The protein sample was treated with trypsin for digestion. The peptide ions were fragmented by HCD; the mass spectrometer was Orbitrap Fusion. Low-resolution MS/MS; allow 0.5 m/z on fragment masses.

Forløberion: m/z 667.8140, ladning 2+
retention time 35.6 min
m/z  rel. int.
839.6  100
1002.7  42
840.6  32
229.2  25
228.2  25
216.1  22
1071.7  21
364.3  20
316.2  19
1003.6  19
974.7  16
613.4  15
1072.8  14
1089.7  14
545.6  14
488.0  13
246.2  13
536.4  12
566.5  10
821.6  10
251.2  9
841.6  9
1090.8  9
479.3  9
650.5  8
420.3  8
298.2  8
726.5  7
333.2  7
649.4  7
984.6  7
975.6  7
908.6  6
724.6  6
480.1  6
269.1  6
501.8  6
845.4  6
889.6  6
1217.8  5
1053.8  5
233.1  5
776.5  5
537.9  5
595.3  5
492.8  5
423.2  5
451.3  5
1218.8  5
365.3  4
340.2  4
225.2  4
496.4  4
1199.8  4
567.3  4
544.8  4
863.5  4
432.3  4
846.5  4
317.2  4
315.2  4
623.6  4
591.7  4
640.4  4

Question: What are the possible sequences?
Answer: LLHSDTGDYSQV [99%]

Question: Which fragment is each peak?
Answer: 228.2 (y2-18) | 229.2 (y2-17) | 246.2 (y2) | 316.2 (y3-17) | 333.2 (y3) | 364.3 (b3) | 365.3 (b3+i) | 420.3 (b8^2) | 451.3 (b4) | 479.3 (y4-17) | 496.4 (y4) | 545.6 (b10^2) | 566.5 (b5) | 567.3 (b5+i) | 649.4 (b6-18) | 650.5 (y6-18) | 724.6 (b7) | 821.6 (b8-18) | 839.6 (b8) | 840.6 (b8+i) | 974.7 (a9) | 984.6 (b9-18) | 1002.7 (b9) | 1003.6 (b9+i) | 1071.7 (b10-18) | 1072.8 (b10-18+i) | 1089.7 (b10) | 1090.8 (b10+i) | 1199.8 (b11-18) | 1217.8 (b11) | 1218.8 (b11+i)

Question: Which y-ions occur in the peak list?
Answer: y2, y3 and y4.

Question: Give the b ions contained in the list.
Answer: b3, b4, b5, b7, b8, b9, b10 and b11.

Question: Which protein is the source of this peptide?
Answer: Glutamyl-tRNA(Gln) amidotransferase subunit B, chloroplastic/mitochondrial (GATB, Q9FV81), residues 201 to 212.